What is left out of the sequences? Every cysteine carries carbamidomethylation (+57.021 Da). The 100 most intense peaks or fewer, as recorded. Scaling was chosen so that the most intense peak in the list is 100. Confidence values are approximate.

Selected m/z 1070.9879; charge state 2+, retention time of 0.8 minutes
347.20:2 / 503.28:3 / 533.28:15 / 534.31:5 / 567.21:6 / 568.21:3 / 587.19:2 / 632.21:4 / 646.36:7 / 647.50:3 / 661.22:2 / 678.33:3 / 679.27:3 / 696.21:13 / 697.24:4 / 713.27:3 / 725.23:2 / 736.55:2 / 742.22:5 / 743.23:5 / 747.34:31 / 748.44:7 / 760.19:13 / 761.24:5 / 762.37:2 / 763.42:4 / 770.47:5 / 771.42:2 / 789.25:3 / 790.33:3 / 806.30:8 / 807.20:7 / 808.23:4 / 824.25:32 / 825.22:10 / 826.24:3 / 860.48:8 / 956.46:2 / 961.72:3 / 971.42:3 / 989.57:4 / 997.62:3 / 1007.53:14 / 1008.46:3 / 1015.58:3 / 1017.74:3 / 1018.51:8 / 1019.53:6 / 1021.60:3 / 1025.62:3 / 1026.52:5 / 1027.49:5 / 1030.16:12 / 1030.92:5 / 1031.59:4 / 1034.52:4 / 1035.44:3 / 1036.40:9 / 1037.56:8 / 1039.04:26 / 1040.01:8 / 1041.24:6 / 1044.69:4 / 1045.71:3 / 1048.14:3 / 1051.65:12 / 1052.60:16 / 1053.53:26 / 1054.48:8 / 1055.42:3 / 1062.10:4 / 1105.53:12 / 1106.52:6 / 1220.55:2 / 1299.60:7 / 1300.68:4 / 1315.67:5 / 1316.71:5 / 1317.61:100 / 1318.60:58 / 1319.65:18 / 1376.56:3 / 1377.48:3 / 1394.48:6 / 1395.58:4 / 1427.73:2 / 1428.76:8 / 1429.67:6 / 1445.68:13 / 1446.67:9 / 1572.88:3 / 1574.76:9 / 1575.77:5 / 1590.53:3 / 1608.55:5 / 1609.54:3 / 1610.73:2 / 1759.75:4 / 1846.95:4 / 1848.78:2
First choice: M[Oxidation]M[Oxidation]SGQEQPDSGTITLGETVK
Conf.: 99%
PTMs: oxidation on M1 and oxidation on M2 | Theoretical neutral mass: 2139.9664 Da | Error: -2.4 ppm | Measured neutral mass: 2139.961 Da | Order not shown by the fragments: G4-Q5, G11-T12, G16-E17, T18-K20
Marked peaks:
* 1317.61 = y13
* 1318.60 = y13 M+1
* 824.25 = b7
* 747.34 = y7
* 533.28 = y5
* 1445.68 = y14
* 696.21 = b6
* 1105.53 = y11
* 825.22 = b7 M+1
* 1446.67 = y14 M+1
* 1036.40 = b9
* 1574.76 = y15
* 806.30 = b7-H2O
* 860.48 = y8
* 1018.51 = y10
* 1428.76 = y14-NH3
* 646.36 = y6
* 1299.60 = y13-H2O
* 748.44 = y7 M+1
* 1106.52 = y11 M+1
* 1394.48 = b13
* 1019.53 = y10 M+1
* 567.21 = b5
* 1429.67 = y14-NH3 M+1
* 1575.77 = y15 M+1
* 534.31 = y5 M+1
* 1395.58 = b13 M+1
* 1846.95 = y18
* 1759.75 = y17
* 697.24 = b6 M+1
* 1062.10 = precursor-H2O 2+
* 1377.48 = b13-NH3
* 1376.56 = b13-H2O
* 678.33 = b6-H2O
* 647.50 = y6 M+1
* 568.21 = b5 M+1
* 1220.55 = y12
* 347.20 = y3
* 1427.73 = y14-H2O

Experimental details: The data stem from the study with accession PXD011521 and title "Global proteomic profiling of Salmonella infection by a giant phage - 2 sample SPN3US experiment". Proteins were subjected to digestion with trypsin. Acquisition was done on LTQ Orbitrap Velos. Fragment m/z values are accurate only to about 0.5.